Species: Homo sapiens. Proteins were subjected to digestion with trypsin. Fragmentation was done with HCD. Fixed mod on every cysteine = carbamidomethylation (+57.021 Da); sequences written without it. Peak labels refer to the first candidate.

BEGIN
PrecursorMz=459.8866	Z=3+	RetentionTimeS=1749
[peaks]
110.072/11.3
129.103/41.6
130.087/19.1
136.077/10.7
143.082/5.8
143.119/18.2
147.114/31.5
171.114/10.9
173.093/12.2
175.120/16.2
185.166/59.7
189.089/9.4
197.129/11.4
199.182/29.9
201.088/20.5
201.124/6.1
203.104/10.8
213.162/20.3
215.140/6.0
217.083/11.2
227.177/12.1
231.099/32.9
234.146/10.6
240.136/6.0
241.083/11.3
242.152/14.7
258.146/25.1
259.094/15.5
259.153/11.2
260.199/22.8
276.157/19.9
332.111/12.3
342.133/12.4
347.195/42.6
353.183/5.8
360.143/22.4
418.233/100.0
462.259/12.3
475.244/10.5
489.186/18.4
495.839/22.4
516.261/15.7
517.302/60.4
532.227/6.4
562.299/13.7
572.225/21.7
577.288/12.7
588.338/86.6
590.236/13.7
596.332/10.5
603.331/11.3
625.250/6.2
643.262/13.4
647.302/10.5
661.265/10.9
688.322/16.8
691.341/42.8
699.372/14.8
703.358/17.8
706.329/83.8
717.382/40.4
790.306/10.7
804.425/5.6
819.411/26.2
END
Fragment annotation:
147.114 → y1
276.157 → y2
347.195 → y3
418.233 → y4
517.302 → y5
259.153 → y5++
588.338 → y6
717.382 → y7
231.099 → b2
360.143 → b3
489.186 → b4
590.236 → b5
661.265 → b6
129.103 → y1-H2O
130.087 → y1-NH3
258.146 → y2-H2O
699.372 → y7-H2O
342.133 → b3-H2O
572.225 → b5-H2O
643.262 → b6-H2O
203.104 → a2
143.082 → internal AA
143.119 → internal AV-CO
171.114 → internal AV
173.093 → internal TA
201.088 → internal AQ[Deamidated]
241.083 → internal EE-H2O
242.152 → internal AVA
259.094 → internal EE
First choice: TEEETAQ[Deamidated]AVAAEK (99%)
PTMs: deamidation on Q7; Mass error: +5.3 ppm; Explained intensity: 56%; Observed mass: 1376.638 Da; Residues the ladder does not order: T1-E2